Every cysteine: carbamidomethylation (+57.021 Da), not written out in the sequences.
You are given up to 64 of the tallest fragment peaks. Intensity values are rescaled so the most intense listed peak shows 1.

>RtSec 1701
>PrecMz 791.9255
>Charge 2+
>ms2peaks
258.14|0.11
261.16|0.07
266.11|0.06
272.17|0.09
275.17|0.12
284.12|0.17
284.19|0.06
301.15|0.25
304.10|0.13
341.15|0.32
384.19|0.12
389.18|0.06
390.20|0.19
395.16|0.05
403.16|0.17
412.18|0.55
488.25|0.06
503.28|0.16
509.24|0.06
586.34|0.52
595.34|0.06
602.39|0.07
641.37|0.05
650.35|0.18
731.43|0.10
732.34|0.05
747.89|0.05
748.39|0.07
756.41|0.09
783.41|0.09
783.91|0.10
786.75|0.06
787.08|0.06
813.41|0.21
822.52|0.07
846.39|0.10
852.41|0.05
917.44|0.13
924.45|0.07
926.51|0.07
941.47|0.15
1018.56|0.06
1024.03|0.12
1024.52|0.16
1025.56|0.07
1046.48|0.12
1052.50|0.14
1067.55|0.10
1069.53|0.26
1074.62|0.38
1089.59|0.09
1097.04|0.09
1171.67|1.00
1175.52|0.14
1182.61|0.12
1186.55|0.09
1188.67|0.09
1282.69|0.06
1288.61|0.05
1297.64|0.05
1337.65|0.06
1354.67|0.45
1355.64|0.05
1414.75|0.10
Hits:
* APDQPPFVEVGSIVK - 0.99
PTMs: none
Formula: C73H115N17O22
Error: -2.4 ppm
Explained intensity: 47%
Bonds covered: 8 of 14
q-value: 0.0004
Taxon: Myxococcus xanthus
Residues the ladder does not order: P6-V8, V10-I13, V14-K15
Peak identities:
| m/z | ion |
|---|---|
| 602.39 | y(6) |
| 731.43 | y(7) |
| 1074.62 | y(10) |
| 1171.67 | y(11) |
| 586.34 | y(11) 2+ |
| 1414.75 | y(13) |
| 756.41 | y(14) 2+ |
| 284.12 | b(3) |
| 412.18 | b(4) |
| 509.24 | b(5) |
| 852.41 | b(8) |
| 1337.65 | b(13) |
| 1282.69 | y(12)-NH3 |
| 641.37 | y(12)-H2O 2+ |
| 747.89 | y(14)-NH3 2+ |
| 266.11 | b(3)-H2O |
| 395.16 | b(4)-NH3 |
| 384.19 | a(4) |
| 783.41 | prec-NH3 2+ |
| 258.14 | internal-GSI |
| 341.15 | internal-PDQ |
| 748.39 | y(14)-NH3 2+ M+1 |
| 783.91 | prec-NH3 2+ M+1 |

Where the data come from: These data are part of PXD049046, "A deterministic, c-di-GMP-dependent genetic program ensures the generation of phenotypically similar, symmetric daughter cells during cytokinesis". Biological source: Myxococcus xanthus. Proteins were subjected to digestion with trypsin. Spectra were acquired by HCD fragmentation; the instrument was Orbitrap Exploris 480.